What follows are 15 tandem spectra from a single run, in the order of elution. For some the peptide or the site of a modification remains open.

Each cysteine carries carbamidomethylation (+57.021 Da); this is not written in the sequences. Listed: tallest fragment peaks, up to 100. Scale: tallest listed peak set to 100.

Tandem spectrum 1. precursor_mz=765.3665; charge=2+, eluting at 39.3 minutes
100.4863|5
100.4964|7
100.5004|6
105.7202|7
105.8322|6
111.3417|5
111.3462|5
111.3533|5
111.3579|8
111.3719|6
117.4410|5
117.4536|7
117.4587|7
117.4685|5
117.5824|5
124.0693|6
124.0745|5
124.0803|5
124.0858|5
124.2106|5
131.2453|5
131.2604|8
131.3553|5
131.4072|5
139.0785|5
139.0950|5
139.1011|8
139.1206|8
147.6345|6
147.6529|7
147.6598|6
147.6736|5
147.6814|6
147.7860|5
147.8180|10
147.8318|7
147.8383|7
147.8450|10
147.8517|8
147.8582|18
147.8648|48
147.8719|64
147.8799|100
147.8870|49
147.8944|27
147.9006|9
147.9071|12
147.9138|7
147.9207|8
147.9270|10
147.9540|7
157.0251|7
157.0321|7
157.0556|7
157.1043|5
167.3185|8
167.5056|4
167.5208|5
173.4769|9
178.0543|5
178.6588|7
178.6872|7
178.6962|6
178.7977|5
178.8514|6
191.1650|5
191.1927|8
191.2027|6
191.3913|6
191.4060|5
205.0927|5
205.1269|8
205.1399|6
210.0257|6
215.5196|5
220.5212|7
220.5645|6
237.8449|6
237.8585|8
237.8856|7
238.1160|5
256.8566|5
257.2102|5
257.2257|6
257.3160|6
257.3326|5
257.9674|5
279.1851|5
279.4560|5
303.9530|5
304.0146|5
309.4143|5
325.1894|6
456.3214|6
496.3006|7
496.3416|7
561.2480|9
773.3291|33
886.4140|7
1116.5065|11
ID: AAASLETLPDCPER
Match confidence: probable
Formula: C63H104N18O24S
Protein: Octaprenyl-diphosphate synthase (ispB, Q726C0)
Fragment annotation:
561.2480,y4
773.3291,y6
886.4140,y7
1116.5065,y9

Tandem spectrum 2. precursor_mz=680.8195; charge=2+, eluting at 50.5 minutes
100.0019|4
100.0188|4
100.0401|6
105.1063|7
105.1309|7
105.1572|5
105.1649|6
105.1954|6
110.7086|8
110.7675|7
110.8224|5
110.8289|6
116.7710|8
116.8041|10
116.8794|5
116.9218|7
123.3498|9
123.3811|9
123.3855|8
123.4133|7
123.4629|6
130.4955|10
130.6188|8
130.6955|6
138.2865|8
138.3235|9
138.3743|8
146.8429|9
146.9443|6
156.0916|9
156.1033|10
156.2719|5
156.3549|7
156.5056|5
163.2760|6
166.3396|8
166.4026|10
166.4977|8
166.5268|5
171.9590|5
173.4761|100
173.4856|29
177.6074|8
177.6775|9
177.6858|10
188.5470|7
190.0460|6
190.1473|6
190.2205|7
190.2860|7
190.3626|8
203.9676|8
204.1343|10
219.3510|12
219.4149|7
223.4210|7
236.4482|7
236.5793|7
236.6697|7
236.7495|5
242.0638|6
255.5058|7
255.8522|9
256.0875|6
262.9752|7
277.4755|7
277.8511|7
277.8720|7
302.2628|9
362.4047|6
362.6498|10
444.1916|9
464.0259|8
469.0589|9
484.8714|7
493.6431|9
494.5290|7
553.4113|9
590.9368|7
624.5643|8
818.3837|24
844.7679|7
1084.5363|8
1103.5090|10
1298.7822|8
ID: AWDAVCVAESPR
Match confidence: probable
Formula: C58H89N17O19S
Protein: 2-isopropylmalate synthase (leuA, Q726X5)
Fragment annotation:
444.1916,b4
818.3837,y7
1103.5090,y10

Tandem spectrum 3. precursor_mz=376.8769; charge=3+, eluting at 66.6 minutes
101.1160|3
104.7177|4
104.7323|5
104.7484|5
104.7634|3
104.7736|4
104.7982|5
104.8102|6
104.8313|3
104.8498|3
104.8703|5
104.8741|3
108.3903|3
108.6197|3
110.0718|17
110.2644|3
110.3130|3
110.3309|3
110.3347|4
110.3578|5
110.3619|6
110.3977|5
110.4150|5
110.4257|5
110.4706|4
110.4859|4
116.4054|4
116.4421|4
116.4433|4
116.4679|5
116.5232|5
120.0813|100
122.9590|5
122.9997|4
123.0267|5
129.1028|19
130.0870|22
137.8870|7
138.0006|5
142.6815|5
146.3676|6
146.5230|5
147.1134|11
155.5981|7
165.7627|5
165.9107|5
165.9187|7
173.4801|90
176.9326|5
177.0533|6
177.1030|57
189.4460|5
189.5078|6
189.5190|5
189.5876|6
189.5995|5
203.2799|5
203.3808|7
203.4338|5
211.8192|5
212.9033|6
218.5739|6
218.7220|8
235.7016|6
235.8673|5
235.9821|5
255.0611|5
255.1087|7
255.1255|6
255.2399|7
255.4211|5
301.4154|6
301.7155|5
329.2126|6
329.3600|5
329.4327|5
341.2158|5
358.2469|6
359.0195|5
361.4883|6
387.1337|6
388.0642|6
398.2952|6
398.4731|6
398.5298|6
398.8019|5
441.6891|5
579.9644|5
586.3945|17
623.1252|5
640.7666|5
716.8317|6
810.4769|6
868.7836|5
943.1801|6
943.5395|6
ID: GFNSHGVIAVK
Match confidence: probable
Formula: C51H81N15O14
Protein: Cell division protein FtsA (ftsA, Q728V2)
Fragment annotation:
110.0718,imm(H)
120.0813,imm(F)
129.1028,y1-H2O
130.0870,y1-NH3
147.1134,y1
177.1030,a2
341.2158,internal GVIA
586.3945,y6
810.4769,y8

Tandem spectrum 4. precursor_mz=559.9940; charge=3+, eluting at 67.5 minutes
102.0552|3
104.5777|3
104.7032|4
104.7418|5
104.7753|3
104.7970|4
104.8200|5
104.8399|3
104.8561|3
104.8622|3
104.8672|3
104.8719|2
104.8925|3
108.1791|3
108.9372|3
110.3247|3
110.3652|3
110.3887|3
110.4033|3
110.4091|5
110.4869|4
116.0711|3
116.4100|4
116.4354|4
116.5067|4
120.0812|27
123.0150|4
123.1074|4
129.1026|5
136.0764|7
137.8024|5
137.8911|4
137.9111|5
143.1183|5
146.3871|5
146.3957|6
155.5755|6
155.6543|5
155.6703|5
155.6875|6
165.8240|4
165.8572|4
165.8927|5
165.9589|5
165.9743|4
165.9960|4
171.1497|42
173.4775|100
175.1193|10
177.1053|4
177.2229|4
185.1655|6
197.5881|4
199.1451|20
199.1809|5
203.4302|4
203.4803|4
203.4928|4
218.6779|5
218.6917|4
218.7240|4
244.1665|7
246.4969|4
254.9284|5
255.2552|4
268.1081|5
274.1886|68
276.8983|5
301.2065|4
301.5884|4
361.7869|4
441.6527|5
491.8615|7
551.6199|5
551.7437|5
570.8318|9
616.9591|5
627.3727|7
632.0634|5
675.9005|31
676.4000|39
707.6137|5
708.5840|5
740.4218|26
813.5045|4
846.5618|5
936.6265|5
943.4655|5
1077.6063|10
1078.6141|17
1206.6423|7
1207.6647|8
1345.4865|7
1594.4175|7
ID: VVEPLGGVRPVSVDVR
Match confidence: probable
Formula: C74H128N22O22
Protein: Sigma-54 dependent transcriptional regulator/response regulator (DVU_1419, Q72C65)
Fragment annotation:
102.0552,imm(E)
171.1497,a2
175.1193,y1
199.1451,b2
274.1886,y2
570.8318,y11++
627.3727,y12++
675.9005,y13++
676.4000,y13++ iso1
740.4218,y14++

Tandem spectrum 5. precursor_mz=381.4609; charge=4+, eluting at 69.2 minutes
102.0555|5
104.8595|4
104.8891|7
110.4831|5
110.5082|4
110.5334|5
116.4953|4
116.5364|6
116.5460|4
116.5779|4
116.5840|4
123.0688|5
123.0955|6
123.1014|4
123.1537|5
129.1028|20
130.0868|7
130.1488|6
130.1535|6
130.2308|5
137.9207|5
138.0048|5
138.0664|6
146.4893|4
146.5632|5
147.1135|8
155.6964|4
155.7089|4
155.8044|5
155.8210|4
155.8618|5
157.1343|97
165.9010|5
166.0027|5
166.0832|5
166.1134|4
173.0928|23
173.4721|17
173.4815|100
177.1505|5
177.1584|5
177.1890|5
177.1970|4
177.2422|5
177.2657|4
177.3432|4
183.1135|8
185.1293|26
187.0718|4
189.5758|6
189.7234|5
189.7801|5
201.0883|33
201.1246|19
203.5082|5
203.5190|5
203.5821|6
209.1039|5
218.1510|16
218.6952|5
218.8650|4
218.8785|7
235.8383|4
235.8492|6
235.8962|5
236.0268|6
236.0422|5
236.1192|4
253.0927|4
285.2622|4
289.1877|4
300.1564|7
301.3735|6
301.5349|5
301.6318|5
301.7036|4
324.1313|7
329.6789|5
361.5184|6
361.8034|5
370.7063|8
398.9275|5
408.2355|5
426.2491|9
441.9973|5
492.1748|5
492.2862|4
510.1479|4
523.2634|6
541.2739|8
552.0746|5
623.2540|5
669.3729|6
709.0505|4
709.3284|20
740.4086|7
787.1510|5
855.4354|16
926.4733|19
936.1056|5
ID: AIIAEVADAKDHAAK
Match confidence: confident
Formula: C66H111N19O22
Protein: Iron-sulfur cluster-binding protein (DVU_3033, Q726S3)
Fragment annotation:
102.0555,imm(E)
129.1028,y1-H2O
130.0868,y1-NH3
147.1135,y1
157.1343,a2
185.1293,b2
201.1246,y2-NH3
218.1510,y2
289.1877,y3
300.1564,internal AEV
324.1313,internal DHA
370.7063,y7++
408.2355,y4-H2O
426.2491,y4
523.2634,y5-H2O
541.2739,y5
669.3729,y6
740.4086,y7
855.4354,y8
926.4733,y9

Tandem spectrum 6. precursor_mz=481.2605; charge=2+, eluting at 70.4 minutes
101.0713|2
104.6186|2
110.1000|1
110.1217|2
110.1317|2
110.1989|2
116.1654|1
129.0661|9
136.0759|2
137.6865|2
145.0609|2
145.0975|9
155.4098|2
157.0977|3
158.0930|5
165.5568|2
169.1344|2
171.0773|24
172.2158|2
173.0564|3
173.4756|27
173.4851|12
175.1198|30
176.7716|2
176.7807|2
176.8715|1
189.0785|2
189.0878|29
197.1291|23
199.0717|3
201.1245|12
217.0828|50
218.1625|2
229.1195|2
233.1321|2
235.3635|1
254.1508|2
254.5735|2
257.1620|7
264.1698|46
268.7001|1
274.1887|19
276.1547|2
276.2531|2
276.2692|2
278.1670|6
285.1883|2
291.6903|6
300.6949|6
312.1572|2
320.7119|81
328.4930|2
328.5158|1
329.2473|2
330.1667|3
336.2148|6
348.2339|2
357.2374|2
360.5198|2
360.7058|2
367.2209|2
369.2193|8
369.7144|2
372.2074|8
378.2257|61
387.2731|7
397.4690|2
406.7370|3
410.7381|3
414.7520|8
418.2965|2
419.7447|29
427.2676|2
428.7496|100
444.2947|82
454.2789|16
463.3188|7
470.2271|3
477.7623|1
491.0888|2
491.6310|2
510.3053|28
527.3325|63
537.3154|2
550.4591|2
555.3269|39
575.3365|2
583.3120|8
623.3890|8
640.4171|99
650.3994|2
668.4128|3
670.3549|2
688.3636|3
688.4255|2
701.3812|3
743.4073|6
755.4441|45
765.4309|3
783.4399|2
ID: LM[+15.9949]ADAGIVR
Match confidence: probable
Formula: C40H72N12O13S
Protein: DNA-3-methyladenine glycosylase I (tag, Q72F58)
Fragment annotation:
158.0930,y1-NH3
175.1198,y1
197.1291,b2-CH4SO
233.1321,a2
257.1620,y2-NH3
274.1887,y2
387.2731,y3
427.2676,y4-NH3
444.2947,y4

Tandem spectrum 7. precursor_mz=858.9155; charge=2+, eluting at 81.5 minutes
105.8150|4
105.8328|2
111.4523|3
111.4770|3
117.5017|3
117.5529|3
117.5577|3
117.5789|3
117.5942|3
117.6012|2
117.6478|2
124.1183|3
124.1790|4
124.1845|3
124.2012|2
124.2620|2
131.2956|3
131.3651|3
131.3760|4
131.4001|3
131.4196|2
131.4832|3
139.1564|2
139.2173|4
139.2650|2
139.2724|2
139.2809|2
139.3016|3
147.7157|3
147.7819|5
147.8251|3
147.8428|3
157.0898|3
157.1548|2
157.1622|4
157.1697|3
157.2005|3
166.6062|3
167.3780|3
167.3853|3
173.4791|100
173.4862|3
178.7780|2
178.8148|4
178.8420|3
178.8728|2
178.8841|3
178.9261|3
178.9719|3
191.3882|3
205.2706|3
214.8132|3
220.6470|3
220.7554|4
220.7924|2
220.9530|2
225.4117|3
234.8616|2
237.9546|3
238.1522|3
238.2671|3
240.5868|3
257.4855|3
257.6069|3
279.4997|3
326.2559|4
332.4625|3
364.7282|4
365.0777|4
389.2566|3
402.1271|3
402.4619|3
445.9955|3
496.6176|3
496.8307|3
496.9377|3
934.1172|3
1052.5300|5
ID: YDITATPLHDADWAK
Match confidence: possible
Fragment annotation:
1052.5300,y9

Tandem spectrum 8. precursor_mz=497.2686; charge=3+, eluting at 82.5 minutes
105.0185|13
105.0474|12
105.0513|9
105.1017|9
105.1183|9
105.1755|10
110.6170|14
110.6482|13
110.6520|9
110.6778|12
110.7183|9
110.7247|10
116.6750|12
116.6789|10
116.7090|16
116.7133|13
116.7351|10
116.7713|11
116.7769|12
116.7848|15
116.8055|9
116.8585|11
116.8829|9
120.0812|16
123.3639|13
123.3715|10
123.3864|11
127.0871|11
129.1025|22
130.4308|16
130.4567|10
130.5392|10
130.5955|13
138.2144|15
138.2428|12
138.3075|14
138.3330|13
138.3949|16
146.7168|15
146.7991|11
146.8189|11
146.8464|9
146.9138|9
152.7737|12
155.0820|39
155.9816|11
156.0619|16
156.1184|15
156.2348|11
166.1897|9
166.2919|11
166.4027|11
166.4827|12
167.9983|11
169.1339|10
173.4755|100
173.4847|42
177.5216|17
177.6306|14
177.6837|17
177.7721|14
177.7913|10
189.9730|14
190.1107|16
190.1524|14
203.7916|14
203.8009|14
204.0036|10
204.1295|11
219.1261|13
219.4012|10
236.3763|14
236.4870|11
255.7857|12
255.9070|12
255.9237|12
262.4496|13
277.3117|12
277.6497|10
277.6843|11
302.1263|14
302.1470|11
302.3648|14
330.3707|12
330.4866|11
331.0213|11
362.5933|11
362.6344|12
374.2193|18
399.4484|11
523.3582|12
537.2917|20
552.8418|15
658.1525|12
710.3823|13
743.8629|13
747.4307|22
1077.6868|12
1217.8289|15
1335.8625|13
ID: GPVQVDFPLHQPR
Match confidence: probable
Formula: C68H104N20O18
Protein: histidine kinase (DVU_0737, Q72E42)
Fragment annotation:
120.0812,imm(F)
127.0871,a2
155.0820,b2
374.2193,y6++
537.2917,y4
747.4307,y6

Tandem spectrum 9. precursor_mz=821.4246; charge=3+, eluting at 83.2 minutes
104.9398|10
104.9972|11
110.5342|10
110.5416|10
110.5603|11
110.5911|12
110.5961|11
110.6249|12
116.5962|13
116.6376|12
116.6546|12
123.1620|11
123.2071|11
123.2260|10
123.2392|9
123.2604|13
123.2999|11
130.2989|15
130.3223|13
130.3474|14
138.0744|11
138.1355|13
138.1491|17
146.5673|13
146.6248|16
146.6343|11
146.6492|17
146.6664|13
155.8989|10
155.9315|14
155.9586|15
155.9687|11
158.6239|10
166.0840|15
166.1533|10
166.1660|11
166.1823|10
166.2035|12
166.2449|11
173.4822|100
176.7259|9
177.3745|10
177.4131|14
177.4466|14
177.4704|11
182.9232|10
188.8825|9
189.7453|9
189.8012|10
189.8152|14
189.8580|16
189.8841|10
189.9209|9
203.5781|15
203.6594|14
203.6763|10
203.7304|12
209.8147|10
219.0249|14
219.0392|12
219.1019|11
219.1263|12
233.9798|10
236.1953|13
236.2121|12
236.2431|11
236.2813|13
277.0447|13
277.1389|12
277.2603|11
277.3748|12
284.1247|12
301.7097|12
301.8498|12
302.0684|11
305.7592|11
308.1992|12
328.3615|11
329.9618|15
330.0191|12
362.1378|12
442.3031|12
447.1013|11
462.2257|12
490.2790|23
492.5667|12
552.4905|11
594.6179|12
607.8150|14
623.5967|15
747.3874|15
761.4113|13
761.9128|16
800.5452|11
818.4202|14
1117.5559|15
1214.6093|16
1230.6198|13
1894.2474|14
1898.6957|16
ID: SPDLGPTTATPPLPGELAEQPAFR
Match confidence: probable
Formula: C110H172N28O36
Protein: histidine kinase (DVU_0755, Q72E24)
Fragment annotation:
490.2790,y4
607.8150,y11++
747.3874,y6
761.4113,y14++
761.9128,y14++ iso1
818.4202,y7
1214.6093,y11

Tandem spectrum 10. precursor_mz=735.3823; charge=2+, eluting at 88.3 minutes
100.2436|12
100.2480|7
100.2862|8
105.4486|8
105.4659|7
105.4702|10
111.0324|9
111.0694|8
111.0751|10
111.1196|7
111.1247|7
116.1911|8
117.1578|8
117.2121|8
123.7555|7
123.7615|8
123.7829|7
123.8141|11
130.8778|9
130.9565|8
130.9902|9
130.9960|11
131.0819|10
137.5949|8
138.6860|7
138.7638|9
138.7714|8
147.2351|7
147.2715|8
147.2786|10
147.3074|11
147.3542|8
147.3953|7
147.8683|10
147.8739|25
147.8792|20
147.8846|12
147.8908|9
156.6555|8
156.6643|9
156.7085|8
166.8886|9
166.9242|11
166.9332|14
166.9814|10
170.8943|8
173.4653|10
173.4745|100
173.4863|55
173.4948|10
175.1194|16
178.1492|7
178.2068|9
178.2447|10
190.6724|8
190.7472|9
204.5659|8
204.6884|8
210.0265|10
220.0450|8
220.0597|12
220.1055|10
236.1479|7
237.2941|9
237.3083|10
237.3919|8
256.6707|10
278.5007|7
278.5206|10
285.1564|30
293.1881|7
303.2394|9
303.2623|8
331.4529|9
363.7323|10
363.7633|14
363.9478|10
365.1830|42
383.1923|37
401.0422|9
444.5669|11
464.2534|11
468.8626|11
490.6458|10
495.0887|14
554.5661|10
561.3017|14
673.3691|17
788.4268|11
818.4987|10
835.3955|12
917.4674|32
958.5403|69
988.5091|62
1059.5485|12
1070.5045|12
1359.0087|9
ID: [-17.0265]-QLGTVAENISALDR
Match confidence: probable
Formula: C62H104N18O23
Protein: histidine kinase (DVU_0945, Q72DI4)
Fragment annotation:
175.1194,y1
365.1830,b4-H2O
383.1923,b4
464.2534,b5-H2O
561.3017,y5
788.4268,y7
917.4674,y8
988.5091,y9

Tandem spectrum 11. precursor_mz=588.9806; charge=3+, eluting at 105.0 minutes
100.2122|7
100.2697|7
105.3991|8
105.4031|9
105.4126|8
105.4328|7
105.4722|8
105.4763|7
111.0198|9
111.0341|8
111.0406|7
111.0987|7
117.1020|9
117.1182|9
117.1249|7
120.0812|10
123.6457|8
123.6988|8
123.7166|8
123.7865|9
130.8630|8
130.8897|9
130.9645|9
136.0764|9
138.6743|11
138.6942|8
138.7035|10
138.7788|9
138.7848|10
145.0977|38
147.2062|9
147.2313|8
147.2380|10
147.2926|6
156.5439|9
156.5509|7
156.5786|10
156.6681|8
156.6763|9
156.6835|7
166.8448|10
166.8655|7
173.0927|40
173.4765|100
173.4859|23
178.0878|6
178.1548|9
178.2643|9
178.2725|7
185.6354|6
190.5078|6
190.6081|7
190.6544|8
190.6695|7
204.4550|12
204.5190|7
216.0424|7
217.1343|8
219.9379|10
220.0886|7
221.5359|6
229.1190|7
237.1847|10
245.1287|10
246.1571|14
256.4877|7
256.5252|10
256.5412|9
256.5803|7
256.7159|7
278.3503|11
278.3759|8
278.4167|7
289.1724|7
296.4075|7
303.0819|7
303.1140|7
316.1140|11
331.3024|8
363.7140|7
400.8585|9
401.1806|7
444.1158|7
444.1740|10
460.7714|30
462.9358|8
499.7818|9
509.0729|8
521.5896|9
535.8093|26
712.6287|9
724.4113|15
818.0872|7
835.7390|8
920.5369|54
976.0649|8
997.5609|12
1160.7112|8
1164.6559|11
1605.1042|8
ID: TALDEAPFPVLLHDAR
Match confidence: probable
Formula: C80H125N21O24
Protein: histidine kinase (DVU_2616, Q728I7)
Fragment annotation:
120.0812,imm(F)
145.0977,a2
173.0927,b2
246.1571,y2
460.7714,y8++
724.4113,y6
920.5369,y8
1164.6559,y10

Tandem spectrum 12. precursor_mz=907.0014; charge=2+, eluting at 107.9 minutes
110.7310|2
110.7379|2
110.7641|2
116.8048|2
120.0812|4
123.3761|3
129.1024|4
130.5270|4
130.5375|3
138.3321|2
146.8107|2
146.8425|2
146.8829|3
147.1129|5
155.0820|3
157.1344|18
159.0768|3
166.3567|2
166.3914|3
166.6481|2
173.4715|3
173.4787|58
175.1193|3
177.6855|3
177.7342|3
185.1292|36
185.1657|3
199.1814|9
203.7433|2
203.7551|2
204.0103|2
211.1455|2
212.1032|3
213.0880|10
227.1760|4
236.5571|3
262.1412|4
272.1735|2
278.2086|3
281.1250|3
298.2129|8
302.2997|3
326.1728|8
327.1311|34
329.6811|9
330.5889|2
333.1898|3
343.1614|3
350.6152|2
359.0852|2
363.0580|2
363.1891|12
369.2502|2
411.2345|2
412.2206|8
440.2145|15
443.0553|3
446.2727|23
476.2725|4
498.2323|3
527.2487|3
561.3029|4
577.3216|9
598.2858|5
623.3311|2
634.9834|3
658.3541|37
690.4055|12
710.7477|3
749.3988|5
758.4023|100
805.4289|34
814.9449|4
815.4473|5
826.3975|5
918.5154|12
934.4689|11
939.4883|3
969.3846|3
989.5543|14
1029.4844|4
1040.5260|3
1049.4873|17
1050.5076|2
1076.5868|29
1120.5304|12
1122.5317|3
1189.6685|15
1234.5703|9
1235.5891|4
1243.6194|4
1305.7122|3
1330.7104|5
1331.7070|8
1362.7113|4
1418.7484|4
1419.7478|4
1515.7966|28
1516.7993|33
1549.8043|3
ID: ALIPGGDLSALDLTLTDK
Match confidence: confident
Formula: C80H137N19O28
Protein: Heat shock protein, Hsp20 family (DVU_0657, Q72EC1)
Fragment annotation:
129.1024,y1-H2O
147.1129,y1
155.0820,internal PG
157.1344,a2
159.0768,internal SA
185.1292,b2
199.1814,internal LI-CO
211.1455,internal IP
212.1032,internal PGG
227.1760,internal LI
262.1412,y2
298.2129,b3
327.1311,internal PGGD
343.1614,internal GGDL
363.1891,y3
440.2145,internal PGGDL
476.2725,y4
527.2487,internal PGGDLS
577.3216,y5
690.4055,y6
749.3988,y15-H2O++
758.4023,y15++
805.4289,y7
814.9449,y16++
815.4473,y16++ iso1
918.5154,y8
989.5543,y9
1076.5868,y10
1189.6685,y11
1418.7484,y14
1419.7478,y14 iso1
1515.7966,y15
1516.7993,y15 iso1

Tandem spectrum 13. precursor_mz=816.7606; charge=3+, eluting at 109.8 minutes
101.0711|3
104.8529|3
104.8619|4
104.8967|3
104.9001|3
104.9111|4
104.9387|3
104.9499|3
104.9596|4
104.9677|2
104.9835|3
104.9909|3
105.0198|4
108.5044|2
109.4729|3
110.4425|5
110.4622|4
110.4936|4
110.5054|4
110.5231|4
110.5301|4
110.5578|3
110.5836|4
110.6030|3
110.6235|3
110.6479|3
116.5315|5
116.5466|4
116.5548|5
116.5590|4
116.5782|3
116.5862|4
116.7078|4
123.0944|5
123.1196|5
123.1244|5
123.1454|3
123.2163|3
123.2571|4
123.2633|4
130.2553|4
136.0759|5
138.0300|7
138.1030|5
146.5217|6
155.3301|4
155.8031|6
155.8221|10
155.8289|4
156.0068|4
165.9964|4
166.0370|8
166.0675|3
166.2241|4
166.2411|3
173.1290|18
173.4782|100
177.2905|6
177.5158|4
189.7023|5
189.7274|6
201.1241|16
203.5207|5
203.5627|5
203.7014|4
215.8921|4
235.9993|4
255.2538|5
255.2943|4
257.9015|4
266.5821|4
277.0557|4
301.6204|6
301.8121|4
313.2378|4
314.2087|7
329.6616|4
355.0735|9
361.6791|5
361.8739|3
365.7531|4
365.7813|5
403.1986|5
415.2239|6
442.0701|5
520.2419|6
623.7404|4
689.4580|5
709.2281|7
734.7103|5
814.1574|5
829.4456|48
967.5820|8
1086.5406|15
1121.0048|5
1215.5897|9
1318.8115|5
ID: TVLAPGFTIGYLEQEPLVDETR
Match confidence: probable
Formula: C111H174N26O36
Protein: Energy-dependent translational throttle protein EttA (ettA, Q728L7)
Fragment annotation:
101.0711,imm(Q)
136.0759,imm(Y)
173.1290,a2
201.1241,b2
314.2087,b3
403.1986,internal PGFT
415.2239,y7++
520.2419,y4
829.4456,y7
1086.5406,y9
1215.5897,y10

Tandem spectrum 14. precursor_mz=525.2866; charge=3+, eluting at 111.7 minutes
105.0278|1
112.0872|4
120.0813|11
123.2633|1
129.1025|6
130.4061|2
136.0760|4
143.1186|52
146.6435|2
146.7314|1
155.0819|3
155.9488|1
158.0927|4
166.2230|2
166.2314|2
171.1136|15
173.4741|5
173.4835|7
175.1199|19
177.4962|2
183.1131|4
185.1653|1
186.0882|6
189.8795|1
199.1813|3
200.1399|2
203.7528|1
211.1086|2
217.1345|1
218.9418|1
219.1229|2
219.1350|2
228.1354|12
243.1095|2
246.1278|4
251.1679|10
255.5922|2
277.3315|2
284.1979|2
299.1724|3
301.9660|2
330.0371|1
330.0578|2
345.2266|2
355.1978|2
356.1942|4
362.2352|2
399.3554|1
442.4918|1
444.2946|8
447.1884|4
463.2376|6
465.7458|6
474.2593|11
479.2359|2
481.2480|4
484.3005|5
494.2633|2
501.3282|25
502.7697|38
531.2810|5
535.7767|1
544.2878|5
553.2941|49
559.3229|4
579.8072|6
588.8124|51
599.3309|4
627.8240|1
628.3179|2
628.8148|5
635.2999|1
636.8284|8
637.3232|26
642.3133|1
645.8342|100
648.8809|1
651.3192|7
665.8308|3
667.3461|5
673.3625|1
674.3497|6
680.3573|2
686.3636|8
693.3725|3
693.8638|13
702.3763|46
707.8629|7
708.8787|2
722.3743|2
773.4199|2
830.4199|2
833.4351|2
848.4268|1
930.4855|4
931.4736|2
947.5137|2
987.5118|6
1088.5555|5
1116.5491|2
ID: GIINATGPFSDGLRR
Match confidence: confident
Formula: C68H112N22O21
Protein: Glycerol-3-phosphate dehydrogenase (DVU_3132, Q726H6)
Fragment annotation:
112.0872,imm(R-NH3)
120.0813,imm(F)
143.1186,a2
155.0819,internal GP
158.0927,y1-NH3
171.1136,b2
175.1199,y1
186.0882,internal NA
200.1399,internal IN-CO
228.1354,internal IN
251.1679,y4++
284.1979,b3
299.1724,internal INA
447.1884,internal PFSD
465.7458,y8-NH3++
474.2593,y8++
484.3005,y4-NH3
501.3282,y4
502.7697,y9++
544.2878,y10-H2O++
553.2941,y10++
579.8072,y11-H2O++
588.8124,y11++
599.3309,y5-NH3
636.8284,y12-H2O++
637.3232,y12-NH3++
645.8342,y12++
686.3636,y6-NH3
693.3725,y13-H2O++
693.8638,y13-NH3++
702.3763,y13++
833.4351,y7-NH3
930.4855,y8-NH3
947.5137,y8
987.5118,y9-NH3
1088.5555,y10-NH3

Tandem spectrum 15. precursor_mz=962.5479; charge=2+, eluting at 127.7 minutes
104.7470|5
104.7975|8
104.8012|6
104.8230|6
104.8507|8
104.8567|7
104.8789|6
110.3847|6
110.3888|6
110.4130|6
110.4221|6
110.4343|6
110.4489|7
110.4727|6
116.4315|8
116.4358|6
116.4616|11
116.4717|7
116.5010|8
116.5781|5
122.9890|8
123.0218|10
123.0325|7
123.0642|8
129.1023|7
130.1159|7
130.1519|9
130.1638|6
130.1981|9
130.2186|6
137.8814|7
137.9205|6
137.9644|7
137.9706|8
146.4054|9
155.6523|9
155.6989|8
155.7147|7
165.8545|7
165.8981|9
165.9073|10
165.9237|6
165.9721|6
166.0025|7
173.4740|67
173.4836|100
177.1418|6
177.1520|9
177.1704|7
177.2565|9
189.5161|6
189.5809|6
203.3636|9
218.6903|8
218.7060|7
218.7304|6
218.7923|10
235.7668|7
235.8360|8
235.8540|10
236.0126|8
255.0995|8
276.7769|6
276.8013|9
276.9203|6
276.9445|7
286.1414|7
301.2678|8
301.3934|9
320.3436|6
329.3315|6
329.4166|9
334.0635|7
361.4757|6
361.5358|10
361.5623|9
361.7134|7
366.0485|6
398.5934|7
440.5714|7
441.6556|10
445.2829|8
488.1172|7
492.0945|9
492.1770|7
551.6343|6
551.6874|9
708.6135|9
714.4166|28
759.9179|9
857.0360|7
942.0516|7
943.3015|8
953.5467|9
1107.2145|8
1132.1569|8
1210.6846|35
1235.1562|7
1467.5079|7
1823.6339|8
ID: GVEIGSLLLGRDPATGLQK
Match confidence: possible
Fragment annotation:
129.1023,a2
286.1414,b3
445.2829,y4
714.4166,y7
759.9179,b16-H2O++
953.5467,prec-H2O++
1210.6846,b12

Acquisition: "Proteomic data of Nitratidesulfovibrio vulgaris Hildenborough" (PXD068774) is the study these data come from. This sample is of Nitratidesulfovibrio vulgaris str. Hildenborough origin. The study examines how the sulfonamide antibiotic sulfamethoxazole (SMX) affects the physiology and proteome of the sulfate-reducing bacterium Nitratidesulfovibrio vulgaris Hildenborough, which transforms SMX anaerobically. Triplicate cultures grown on hydrogen plus acetate with sulfate, with or without 100 µM SMX, and SMX cultures grown with lactate and sulfate were harvested in stationary phase for label-free shotgun proteomics. Experimental condition: strain: Hildenborough DSM 644; material: whole cell pellet; treatment: no sulfamethoxazole; dose: 0 µM; medium: hydrogen, acetate, sulfate; time: day 31, late stationary phase; extract: tryptic digest of crude extract. The digest was prepared with trypsin. MS2 spectra: HCD, acquired on Orbitrap Fusion.